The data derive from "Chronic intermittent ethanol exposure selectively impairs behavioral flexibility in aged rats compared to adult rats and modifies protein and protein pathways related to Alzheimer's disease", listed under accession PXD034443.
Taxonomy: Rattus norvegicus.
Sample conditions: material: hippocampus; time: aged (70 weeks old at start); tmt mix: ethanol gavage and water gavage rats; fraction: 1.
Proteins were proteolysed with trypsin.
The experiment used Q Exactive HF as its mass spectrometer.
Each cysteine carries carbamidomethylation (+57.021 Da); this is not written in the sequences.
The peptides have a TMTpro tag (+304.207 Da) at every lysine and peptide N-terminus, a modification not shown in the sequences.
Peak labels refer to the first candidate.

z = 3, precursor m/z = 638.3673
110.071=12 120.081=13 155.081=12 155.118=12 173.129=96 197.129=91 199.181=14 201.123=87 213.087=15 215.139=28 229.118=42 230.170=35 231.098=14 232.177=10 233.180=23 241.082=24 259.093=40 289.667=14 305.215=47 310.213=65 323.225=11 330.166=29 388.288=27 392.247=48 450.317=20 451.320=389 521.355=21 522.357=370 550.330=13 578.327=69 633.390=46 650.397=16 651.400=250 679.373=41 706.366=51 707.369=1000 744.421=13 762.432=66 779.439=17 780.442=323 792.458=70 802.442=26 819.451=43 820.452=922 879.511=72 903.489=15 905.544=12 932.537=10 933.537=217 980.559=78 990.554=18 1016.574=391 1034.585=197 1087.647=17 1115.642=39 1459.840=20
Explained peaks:
451.320 → y1 +K
522.357 → y2 +A
651.400 → y3 +E
780.442 → y4 +E
879.511 → y5 +V
980.559 → y6 +T
392.247 → b1 +S
578.327 → b2 +W
707.369 → b3 +E
820.452 → b4 +I
933.537 → b5 +I
1034.585 → b6 +T
633.390 → y3-H2O
762.432 → y4-H2O
802.442 → b4-H2O
1016.574 → b6-H2O
1115.642 → b7-H2O
550.330 → a2
679.373 → a3
792.458 → a4
905.544 → a5
173.129 → internal-TV-CO
197.129 → internal-IT-H2O
201.123 → internal-TV
215.139 → internal-IT
229.118 → internal-VE
231.098 → internal-EE-CO
241.082 → internal-EE-H2O
259.093 → internal-EE
330.166 → internal-TVE
305.215 → tag ion
Peptide: SWEIITVEEAK
Assignment confidence: very strong
Chemical formula: C75[13C]14H143N15[15N]4O26; Precursor mass error: -0.1 ppm; Intensity explained: 91%; Backbone bonds with an ion: 10 of 10; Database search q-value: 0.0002; Observed mass: 1912.080 Da; Order not fixed by the main ion series: none